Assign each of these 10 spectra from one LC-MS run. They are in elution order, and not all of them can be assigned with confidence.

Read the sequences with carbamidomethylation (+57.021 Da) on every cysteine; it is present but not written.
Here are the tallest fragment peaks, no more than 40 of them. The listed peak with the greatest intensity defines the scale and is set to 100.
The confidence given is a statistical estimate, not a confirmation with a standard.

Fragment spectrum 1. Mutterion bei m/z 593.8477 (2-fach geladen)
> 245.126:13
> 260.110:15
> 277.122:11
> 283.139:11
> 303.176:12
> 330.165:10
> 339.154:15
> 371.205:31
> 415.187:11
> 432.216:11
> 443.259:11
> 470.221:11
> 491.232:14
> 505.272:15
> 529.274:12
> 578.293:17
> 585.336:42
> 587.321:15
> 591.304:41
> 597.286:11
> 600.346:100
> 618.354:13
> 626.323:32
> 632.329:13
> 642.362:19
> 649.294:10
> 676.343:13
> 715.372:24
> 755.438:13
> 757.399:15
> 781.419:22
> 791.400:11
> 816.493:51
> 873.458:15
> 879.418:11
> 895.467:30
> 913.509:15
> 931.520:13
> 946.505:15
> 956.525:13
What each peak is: 816.49 is y8, 931.52 is y9, 371.21 is b3, 529.27 is b5, 642.36 is b6, 755.44 is b7, 913.51 is b9, 585.34 is prec-NH3²⁺
Candidate peptides:
1. RVDASILSAVR - secure
Theoretical neutral mass: 1185.6830 Da
Mass error: -1.8 ppm
Neutral mass: 1185.681 Da

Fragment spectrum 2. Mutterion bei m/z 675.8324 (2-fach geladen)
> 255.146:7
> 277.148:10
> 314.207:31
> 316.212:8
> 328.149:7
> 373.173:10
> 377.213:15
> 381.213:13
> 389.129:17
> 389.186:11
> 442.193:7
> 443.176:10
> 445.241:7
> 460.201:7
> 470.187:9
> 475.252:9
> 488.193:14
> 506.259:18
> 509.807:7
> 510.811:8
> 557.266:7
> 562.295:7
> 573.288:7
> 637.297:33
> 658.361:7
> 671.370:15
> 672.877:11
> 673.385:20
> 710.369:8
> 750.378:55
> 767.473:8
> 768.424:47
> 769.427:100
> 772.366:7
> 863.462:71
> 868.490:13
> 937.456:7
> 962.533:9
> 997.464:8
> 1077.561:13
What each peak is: 377.21 is y3, 506.26 is y4, 637.30 is y5, 750.38 is y6, 863.46 is y7, 962.53 is y8, 1077.56 is y9, 389.13 is b4, 488.19 is b5, 470.19 is b5-H2O, 460.20 is a5
Candidate peptides:
1. SADDVILMETTR - secure
Theoretical neutral mass: 1349.6497 Da
Mass error: +0.4 ppm
Neutral mass: 1349.650 Da

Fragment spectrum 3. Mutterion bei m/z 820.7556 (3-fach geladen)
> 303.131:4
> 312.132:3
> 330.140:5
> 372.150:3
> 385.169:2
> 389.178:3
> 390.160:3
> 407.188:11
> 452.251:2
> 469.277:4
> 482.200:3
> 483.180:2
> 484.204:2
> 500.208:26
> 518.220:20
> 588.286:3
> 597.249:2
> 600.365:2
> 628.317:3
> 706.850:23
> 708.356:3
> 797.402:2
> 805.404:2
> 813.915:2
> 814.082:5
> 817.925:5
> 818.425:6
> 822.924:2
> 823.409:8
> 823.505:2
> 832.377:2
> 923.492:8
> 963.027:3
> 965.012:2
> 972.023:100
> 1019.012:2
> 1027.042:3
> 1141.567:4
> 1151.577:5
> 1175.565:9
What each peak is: 923.49 is y16²⁺, 972.02 is y17²⁺, 303.13 is b3, 390.16 is b4, 518.22 is b5, 817.93 is y14-NH3²⁺, 963.03 is y17-H2O²⁺, 1027.04 is y18-H2O²⁺, 372.15 is b4-H2O, 500.21 is b5-H2O, 312.13 is internal NSQ-H2O, 330.14 is internal NSQ, 818.43 is y14-NH3²⁺ iso1
Candidate peptides:
1. TSNSQPPPAIEDLFTSLHQHIK - uncertain
Neutral mass: 2459.245 Da

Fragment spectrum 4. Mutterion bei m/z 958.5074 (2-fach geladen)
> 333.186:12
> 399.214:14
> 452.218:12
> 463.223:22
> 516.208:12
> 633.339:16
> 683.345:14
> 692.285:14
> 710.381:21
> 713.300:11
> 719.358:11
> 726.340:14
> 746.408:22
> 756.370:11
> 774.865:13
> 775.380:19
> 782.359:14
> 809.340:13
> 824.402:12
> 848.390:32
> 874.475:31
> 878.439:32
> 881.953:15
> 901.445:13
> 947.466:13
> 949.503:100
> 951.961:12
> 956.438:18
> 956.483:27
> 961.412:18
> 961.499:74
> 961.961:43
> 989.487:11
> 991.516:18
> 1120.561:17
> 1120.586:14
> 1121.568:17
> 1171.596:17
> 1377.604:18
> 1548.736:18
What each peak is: 463.22 is y5, 633.34 is y7, 746.41 is y8, 874.48 is y9, 989.49 is y10, 683.35 is b6-H2O, 949.50 is prec-H2O²⁺
Candidate peptides:
1. EISKDQILDQLGLGGSSR - probable
Theoretical neutral mass: 1915.0011 Da
Mass error: -0.4 ppm
Neutral mass: 1915.000 Da

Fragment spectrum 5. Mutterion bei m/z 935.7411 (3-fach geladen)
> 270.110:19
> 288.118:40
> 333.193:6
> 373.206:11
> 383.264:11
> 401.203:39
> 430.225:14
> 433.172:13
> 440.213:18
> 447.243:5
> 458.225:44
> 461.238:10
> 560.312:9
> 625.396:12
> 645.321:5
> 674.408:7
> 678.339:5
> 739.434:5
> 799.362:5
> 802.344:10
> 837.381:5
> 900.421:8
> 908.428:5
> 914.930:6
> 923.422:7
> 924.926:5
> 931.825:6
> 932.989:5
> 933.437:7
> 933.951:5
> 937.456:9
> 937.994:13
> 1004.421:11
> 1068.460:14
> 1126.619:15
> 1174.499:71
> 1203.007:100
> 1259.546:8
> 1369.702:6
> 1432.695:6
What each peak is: 333.19 is y2, 1004.42 is y16²⁺, 1068.46 is y18²⁺, 1174.50 is y20²⁺, 1203.01 is y21²⁺, 1259.55 is y22²⁺, 288.12 is b3, 401.20 is b4, 458.23 is b5, 270.11 is b3-H2O, 440.21 is b5-H2O, 837.38 is b10-H2O, 373.21 is a4
Candidate peptides:
1. ASELGPDGAGYIWEVCEGAHDEEWK - probable
Theoretical neutral mass: 2804.2024 Da
Mass error: -0.3 ppm
Neutral mass: 2804.201 Da

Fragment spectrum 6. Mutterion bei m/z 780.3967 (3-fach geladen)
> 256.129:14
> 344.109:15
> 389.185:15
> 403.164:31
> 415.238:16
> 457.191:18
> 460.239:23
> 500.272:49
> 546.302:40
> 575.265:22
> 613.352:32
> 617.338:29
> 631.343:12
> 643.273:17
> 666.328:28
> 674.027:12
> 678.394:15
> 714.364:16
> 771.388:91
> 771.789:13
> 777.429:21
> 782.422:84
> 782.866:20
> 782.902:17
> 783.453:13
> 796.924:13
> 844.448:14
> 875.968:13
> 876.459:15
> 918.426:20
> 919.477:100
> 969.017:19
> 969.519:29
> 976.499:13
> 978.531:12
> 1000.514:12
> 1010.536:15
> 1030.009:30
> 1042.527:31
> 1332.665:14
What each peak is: 678.39 is y6, 796.92 is y15²⁺, 875.97 is y17²⁺, 919.48 is y18²⁺, 969.02 is y19²⁺, 1042.53 is y20²⁺, 256.13 is b3, 403.16 is b4, 1010.54 is y20-CH4SO²⁺, 389.19 is internal AAM[Oxidation]V, 969.52 is y19²⁺ iso1
Candidate peptides:
1. [Acetyl]-AAAM[Oxidation]VSSAGGLLAM[Oxidation]LNEPHPSLK - probable
Theoretical neutral mass: 2338.1661 Da
Mass error: +0.9 ppm
Neutral mass: 2338.168 Da

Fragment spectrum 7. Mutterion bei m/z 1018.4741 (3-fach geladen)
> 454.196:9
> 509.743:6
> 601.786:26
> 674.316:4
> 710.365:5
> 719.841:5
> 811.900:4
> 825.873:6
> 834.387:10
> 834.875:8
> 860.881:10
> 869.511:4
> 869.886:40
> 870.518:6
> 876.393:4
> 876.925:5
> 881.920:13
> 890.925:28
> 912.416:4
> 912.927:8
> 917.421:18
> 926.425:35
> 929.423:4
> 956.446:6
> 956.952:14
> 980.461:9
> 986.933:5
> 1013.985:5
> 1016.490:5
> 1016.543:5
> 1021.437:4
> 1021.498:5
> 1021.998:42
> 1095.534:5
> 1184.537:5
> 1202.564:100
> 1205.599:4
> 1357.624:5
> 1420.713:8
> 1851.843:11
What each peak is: 509.74 is y10²⁺, 1202.56 is y12, 601.79 is y12²⁺, 980.46 is b9, 1357.62 is b12, 869.89 is b15²⁺, 1851.84 is b16, 926.43 is b16²⁺, 860.88 is b15-H2O²⁺, 917.42 is b16-H2O²⁺
Candidate peptides:
1. TVDDGIHELFTEYM[Oxidation]ALPSPQNTTSEGGK - uncertain
Neutral mass: 3052.400 Da

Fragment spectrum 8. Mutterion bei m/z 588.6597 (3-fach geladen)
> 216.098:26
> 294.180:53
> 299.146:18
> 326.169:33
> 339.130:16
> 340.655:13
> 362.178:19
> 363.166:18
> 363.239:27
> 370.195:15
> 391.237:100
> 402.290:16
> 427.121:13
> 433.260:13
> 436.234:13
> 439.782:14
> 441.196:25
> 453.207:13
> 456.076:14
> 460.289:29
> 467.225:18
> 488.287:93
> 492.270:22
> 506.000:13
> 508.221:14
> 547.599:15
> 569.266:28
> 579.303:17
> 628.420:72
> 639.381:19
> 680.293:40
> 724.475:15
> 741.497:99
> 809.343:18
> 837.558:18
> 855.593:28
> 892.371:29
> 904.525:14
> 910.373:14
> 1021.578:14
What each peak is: 628.42 is y5, 741.50 is y6, 680.29 is b6, 340.66 is b6²⁺, 809.34 is b7, 910.37 is b8, 724.48 is y6-NH3, 837.56 is y7-NH3, 892.37 is b8-H2O
Candidate peptides:
1. HDELGQETLLNLLLR - probable
Theoretical neutral mass: 1762.9577 Da
Mass error: -0.3 ppm
Neutral mass: 1762.957 Da

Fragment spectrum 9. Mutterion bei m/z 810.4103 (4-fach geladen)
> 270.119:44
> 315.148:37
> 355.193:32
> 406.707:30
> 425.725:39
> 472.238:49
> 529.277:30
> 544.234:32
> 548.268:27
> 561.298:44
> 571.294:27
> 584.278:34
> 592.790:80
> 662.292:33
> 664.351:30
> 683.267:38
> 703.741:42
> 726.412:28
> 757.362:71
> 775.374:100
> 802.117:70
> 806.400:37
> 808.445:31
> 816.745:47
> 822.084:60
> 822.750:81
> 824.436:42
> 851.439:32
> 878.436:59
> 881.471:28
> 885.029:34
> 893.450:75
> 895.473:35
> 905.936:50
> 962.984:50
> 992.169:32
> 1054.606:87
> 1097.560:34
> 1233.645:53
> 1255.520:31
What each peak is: 355.19 is y6²⁺, 893.45 is y8, 905.94 is y15²⁺, 822.08 is y22³⁺, 662.29 is b5, 775.37 is b6, 757.36 is b6-H2O, 529.28 is internal QTWL
Candidate peptides:
1. VM[Oxidation]QTWLPASTALLEMM[Oxidation]IFHLPSPHTAQR - outside chance
2. VM[Oxidation]QTWLPASTALLEM[Oxidation]MIFHLPSPHTAQR - outside chance
Neutral mass: 3237.612 Da

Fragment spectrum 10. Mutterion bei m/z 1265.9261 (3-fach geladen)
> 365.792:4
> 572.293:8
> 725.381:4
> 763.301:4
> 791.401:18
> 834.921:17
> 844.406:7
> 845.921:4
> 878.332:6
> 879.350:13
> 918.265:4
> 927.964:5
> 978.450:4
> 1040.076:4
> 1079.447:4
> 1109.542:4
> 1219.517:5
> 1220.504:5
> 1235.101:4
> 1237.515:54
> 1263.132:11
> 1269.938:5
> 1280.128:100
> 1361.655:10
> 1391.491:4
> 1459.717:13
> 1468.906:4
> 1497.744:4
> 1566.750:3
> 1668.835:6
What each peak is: 572.29 is y5, 844.41 is y8, 791.40 is y15²⁺, 1668.84 is y16, 834.92 is y16²⁺, 927.96 is y18²⁺, 1109.54 is y21²⁺, 1280.13 is y24²⁺, 1361.66 is y25²⁺, 1459.72 is y27²⁺, 763.30 is b8, 878.33 is b9, 1237.52 is b12, 1219.52 is b12-H2O
Candidate peptides:
1. TEESSAASDPVYPPFEFSSVSPPSIITEGSQGGPWR - probable
Theoretical neutral mass: 3794.7588 Da
Mass error: -0.6 ppm
Neutral mass: 3794.756 Da

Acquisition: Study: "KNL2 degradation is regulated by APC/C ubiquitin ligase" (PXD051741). The analysed material came from Arabidopsis thaliana. Conditions of this sample: extract: IgG bead affinity purification, in-gel tryptic digest. The peptides come from proteins digested with trypsin. Mass spectrometer used: maXis.